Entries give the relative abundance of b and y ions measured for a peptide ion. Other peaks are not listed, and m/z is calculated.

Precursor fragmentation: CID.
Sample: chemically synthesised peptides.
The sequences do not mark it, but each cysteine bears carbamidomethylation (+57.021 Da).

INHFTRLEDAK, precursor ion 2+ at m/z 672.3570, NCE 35
- 218.150   27 = y2
- 228.134   1 = b2
- 288.155   1 = y5^2
- 307.158   1 = b5^2
- 333.177   7 = y3
- 365.193   16 = b3
- 366.206   2 = y6^2
- 385.209   1 = b6^2
- 416.730   1 = y7^2
- 441.751   1 = b7^2
- 462.219   2 = y4
- 490.264   4 = y8^2
- 506.272   3 = b8^2
- 512.262   3 = b4
- 558.793   41 = y9^2
- 563.786   17 = b9^2
- 575.304   4 = y5
- 599.304   22 = b10^2
- 613.309   2 = b5
- 615.815   40 = y10^2
- 731.405   3 = y6
- 769.410   4 = b6
- 832.452   11 = y7
- 882.494   5 = b7
- 979.521   41 = y8
- 1011.537   16 = b8
- 1116.580   5 = y9
- 1126.564   100 = b9
- 1197.601   11 = b10
- 1230.623   1 = y10

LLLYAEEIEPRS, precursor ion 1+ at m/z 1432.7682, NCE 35
- 488.246   3 = y4
- 503.323   2 = b4
- 574.360   4 = b5
- 601.330   44 = y5
- 703.403   8 = b6
- 730.373   68 = y6
- 832.445   38 = b7
- 859.416   6 = y7
- 930.453   16 = y8
- 945.529   16 = b8
- 1074.572   16 = b9
- 1093.516   24 = y9
- 1171.625   2 = b10
- 1206.600   25 = y10
- 1319.684   9 = y11
- 1327.726   100 = b11

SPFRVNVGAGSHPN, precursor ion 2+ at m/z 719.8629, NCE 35
- 230.114   30 = y2
- 320.146   1 = y7^2
- 332.160   2 = b3
- 367.172   6 = y3
- 429.235   1 = b8^2
- 454.204   3 = y4
- 464.754   2 = b9^2
- 476.236   2 = y10^2
- 488.262   6 = b4
- 493.264   3 = b10^2
- 511.226   12 = y5
- 554.286   4 = y11^2
- 582.263   17 = y6
- 587.330   18 = b5
- 605.310   100 = b12^2
- 627.821   6 = y12^2
- 639.284   22 = y7
- 653.836   49 = b13^2
- 676.347   10 = y13^2
- 701.373   14 = b6
- 738.353   6 = y8
- 800.441   22 = b7
- 852.396   5 = y9
- 857.463   8 = b8
- 928.500   18 = b9
- 951.464   5 = y10
- 985.521   13 = b10
- 1072.553   38 = b11
- 1107.565   1 = y11
- 1209.612   99 = b12
- 1254.634   1 = y12
- 1306.665   1 = b13

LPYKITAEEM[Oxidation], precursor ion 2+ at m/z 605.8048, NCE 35
- 211.144   4 = b2
- 295.096   14 = y2
- 308.197   1 = b5^2
- 374.207   4 = b3
- 394.239   1 = b7^2
- 419.205   1 = y7^2
- 424.138   4 = y3
- 495.176   23 = y4
- 500.736   6 = y8^2
- 502.302   12 = b4
- 523.282   7 = b9^2
- 549.263   100 = y9^2
- 596.223   19 = y5
- 615.386   12 = b5
- 709.307   10 = y6
- 716.434   26 = b6
- 787.471   18 = b7
- 837.402   9 = y7
- 916.514   34 = b8
- 1000.466   19 = y8
- 1045.556   33 = b9
- 1097.518   6 = y9

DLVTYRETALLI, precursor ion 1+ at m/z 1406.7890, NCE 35
- 429.234   1 = b4
- 429.307   1 = y4
- 530.355   1 = y5
- 592.298   1 = b5
- 659.397   1 = y6
- 748.399   4 = b6
- 815.499   2 = y7
- 877.441   3 = b7
- 978.489   5 = b8
- 978.562   5 = y8
- 1049.526   2 = b9
- 1079.609   2 = y9
- 1162.610   7 = b10
- 1178.678   10 = y10
- 1275.694   15 = b11
- 1291.762   100 = y11

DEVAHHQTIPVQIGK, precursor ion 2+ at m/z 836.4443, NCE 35
- 245.077   1 = b2
- 317.218   8 = y3
- 344.145   1 = b3
- 409.183   1 = b7^2
- 415.182   1 = b4
- 428.269   5 = y8^2
- 445.277   6 = y4
- 459.707   1 = b8^2
- 492.298   1 = y9^2
- 516.249   1 = b9^2
- 544.345   2 = y5
- 552.241   12 = b5
- 560.827   5 = y10^2
- 564.775   2 = b10^2
- 614.309   5 = b11^2
- 629.357   16 = y11^2
- 641.398   100 = y6
- 664.875   14 = y12^2
- 678.339   27 = b12^2
- 689.300   18 = b6
- 714.410   18 = y13^2
- 734.881   17 = b13^2
- 754.482   12 = y7
- 763.392   9 = b14^2
- 778.931   24 = y14^2
- 817.359   16 = b7
- 855.530   12 = y8
- 918.406   10 = b8
- 983.588   15 = y9
- 1031.490   80 = b9
- 1120.647   29 = y10
- 1128.543   2 = b10
- 1227.612   15 = b11
- 1257.706   4 = y11
- 1328.743   2 = y12
- 1355.670   13 = b12
- 1427.812   1 = y13
- 1468.754   6 = b13
- 1525.776   1 = b14

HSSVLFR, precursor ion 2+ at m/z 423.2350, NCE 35
- 175.119   6 = y1
- 225.098   52 = b2
- 267.674   1 = y4^2
- 311.190   1 = y5^2
- 312.130   2 = b3
- 322.187   5 = y2
- 336.179   1 = b6^2
- 411.199   4 = b4
- 435.271   8 = y3
- 524.283   4 = b5
- 534.340   12 = y4
- 621.372   99 = y5
- 671.351   6 = b6
- 708.404   100 = y6

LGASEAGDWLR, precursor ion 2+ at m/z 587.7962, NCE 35
- 171.113   3 = b2
- 175.119   4 = y1
- 242.150   8 = b3
- 288.203   10 = y2
- 329.182   6 = b4
- 359.188   2 = y6^2
- 458.225   17 = b5
- 467.225   5 = y8^2
- 474.282   27 = y3
- 502.743   14 = y9^2
- 529.262   20 = b6
- 531.254   11 = y10^2
- 589.309   1 = y4
- 646.331   100 = y5
- 701.310   10 = b8
- 717.368   94 = y6
- 846.410   34 = y7
- 887.389   5 = b9
- 933.442   36 = y8
- 1000.473   8 = b10
- 1004.480   9 = y9
- 1061.501   10 = y10

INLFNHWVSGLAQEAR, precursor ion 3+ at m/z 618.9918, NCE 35
- 175.119   1 = y1
- 188.103   1 = y3^2
- 228.134   15 = b2
- 246.156   10 = y2
- 252.132   2 = y4^2
- 287.651   6 = y5^2
- 341.218   7 = b3
- 344.193   3 = y6^2
- 370.198   1 = b6^2
- 372.704   6 = y7^2
- 375.199   20 = y3
- 416.220   24 = y8^2
- 463.238   7 = b7^2
- 465.754   2 = y9^2
- 488.287   3 = b4
- 503.257   75 = y4
- 512.772   38 = b8^2
- 556.288   10 = b9^2
- 558.793   4 = y10^2
- 574.294   94 = y5
- 584.799   16 = b10^2
- 602.330   4 = b5
- 627.323   22 = y11^2
- 641.341   39 = b11^2
- 676.859   45 = b12^2
- 684.344   14 = y12^2
- 687.378   11 = y6
- 739.389   3 = b6
- 740.888   20 = b13^2
- 744.400   28 = y7
- 757.879   54 = y13^2
- 805.410   28 = b14^2
- 814.421   100 = y14^2
- 831.432   78 = y8
- 840.928   10 = b15^2
- 871.442   28 = y15^2
- 925.468   3 = b7
- 930.500   6 = y9
- 1024.536   18 = b8
- 1111.568   5 = b9
- 1116.580   1 = y10
- 1168.590   8 = b10
- 1281.674   4 = b11
- 1352.711   1 = b12

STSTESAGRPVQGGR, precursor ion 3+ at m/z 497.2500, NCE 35
- 175.119   1 = y1
- 189.087   8 = b2
- 276.119   1 = b3
- 289.162   1 = y3
- 307.174   3 = y6^2
- 377.167   1 = b4
- 385.225   2 = y7^2
- 413.736   24 = y8^2
- 417.220   2 = y4
- 439.204   9 = b9^2
- 449.254   9 = y9^2
- 487.731   1 = b10^2
- 492.770   10 = y10^2
- 506.209   1 = b5
- 516.289   1 = y5
- 537.265   1 = b11^2
- 557.292   18 = y11^2
- 593.241   1 = b6
- 601.294   1 = b12^2
- 607.815   15 = y12^2
- 613.342   12 = y6
- 651.331   100 = y13^2
- 658.315   1 = b14^2
- 664.278   2 = b7
- 701.855   1 = y14^2
- 721.300   1 = b8
- 826.464   1 = y8
- 877.401   1 = b9
- 1073.522   1 = b11